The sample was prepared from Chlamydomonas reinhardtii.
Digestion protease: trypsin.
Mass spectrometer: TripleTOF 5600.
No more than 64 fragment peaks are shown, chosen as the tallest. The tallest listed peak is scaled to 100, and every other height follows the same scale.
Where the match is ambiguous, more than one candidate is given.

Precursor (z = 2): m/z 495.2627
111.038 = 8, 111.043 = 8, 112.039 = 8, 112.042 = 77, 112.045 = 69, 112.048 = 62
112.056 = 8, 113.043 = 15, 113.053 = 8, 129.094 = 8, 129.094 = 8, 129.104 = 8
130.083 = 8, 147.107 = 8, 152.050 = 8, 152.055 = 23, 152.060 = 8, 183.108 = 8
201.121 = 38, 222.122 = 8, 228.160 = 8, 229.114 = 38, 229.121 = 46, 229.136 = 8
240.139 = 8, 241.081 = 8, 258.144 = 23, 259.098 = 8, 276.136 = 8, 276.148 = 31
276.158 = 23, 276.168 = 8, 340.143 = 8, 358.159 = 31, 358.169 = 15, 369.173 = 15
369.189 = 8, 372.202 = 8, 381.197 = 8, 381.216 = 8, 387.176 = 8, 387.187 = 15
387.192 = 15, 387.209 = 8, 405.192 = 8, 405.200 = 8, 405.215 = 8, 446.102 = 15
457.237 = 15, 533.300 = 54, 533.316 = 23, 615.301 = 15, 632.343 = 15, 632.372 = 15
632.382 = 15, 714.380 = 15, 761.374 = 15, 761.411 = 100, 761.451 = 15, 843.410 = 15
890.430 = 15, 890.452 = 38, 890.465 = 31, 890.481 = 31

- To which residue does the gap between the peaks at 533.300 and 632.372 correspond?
  The interval measures 99.072 and matches valine (V), residue mass 99.068.

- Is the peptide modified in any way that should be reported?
  No.

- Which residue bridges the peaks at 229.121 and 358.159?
  Subtraction gives 129.038, which matches the residue mass of glutamate (E) (129.043).

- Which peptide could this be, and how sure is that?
  VEEVKEEK
Estimated confidence: very high, 99%
Close rivals: none

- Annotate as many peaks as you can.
  129.104 y1-H2O+, 201.121 a2+, 229.121 b2+, 258.144 y2-H2O+, 276.158 y2+, 358.159 b3+, 372.202 y6-H2O++, 381.216 y6++, 387.187 y3-H2O+, 387.192 int(KEE), 405.200 y3+, 457.237 b4+, 533.300 y4+, 632.372 y5+, 714.380 b6+, 761.411 y6+, 843.410 b7+, 890.452 y7+

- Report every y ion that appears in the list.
  y2, y3, y4, y5, y6 and y7.

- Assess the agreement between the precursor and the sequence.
  Expected m/z 495.2611; deviation +3.2 ppm.

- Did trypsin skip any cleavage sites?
  The count is 1, after K5.

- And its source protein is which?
  Histidine kinase/HSP90-like ATPase domain-containing protein (CHLRE_09g386750v5, A8J1U1), residues 239 to 246.